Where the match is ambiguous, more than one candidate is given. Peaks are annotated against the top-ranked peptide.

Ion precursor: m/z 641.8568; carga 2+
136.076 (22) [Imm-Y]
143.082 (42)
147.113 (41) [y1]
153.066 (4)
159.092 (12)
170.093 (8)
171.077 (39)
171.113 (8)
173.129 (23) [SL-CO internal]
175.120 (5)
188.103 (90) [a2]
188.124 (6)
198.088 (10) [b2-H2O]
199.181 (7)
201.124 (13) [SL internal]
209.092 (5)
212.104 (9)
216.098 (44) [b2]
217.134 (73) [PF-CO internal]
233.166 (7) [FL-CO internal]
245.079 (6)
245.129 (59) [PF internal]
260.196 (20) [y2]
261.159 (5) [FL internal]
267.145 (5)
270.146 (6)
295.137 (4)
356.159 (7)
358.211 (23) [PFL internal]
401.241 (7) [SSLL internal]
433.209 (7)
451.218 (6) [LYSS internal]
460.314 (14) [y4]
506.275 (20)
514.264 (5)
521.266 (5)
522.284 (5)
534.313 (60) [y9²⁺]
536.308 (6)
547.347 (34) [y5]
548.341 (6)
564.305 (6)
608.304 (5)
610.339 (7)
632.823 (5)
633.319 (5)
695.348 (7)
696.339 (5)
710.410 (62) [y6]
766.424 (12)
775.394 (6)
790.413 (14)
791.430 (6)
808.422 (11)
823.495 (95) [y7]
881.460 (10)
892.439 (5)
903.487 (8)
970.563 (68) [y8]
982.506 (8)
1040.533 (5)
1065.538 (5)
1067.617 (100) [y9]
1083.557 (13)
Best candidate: NTPFLYSSLLK
Conf.: very strong
Matched intensity: 70%
Bonds covered: 8 of 10
Precursor neutral mass: 1281.699 Da
Residues whose order the peaks leave open: N1-T2, S8-L9

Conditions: Conditions of this sample: organism: Plasmodium falciparum; strain: NF54; extract: streptavidin pull-down of biotinylated proteins; method: nanoLC-MS/MS Orbitrap Exploris 480 DDA positive mode. Proteins were digested with trypsin. Note that fragmentation was by HCD.